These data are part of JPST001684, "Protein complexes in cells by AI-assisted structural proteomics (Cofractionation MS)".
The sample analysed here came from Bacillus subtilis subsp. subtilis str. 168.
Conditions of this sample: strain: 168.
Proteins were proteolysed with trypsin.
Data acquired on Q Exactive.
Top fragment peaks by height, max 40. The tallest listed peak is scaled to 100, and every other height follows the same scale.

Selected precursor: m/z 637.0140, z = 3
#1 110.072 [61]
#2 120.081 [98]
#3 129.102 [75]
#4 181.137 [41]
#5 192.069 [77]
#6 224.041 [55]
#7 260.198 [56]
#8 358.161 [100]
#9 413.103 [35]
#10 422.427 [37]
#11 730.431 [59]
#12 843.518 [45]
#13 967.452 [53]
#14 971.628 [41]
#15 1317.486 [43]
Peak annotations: y2 +LK (260.20), y6 (730.43), y7 +I (843.52), b9 (967.45), y1-18 (129.10), LED internal (358.16), imm H (110.07)
Interpretation: DLHLANSSEVILEDILK (confidence 90%)
Monoisotopic mass: 1908.0204 Da; Intensity explained: 51%; Bonds covered: 4 of 16; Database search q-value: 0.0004; Protein match: Processive diacylglycerol beta-glucosyltransferase (ugtP, P54166); Protein positions: 351-367; Neutral mass: 1908.020 Da; Order taken from the database: D1-E9, L12-I15, L16-K17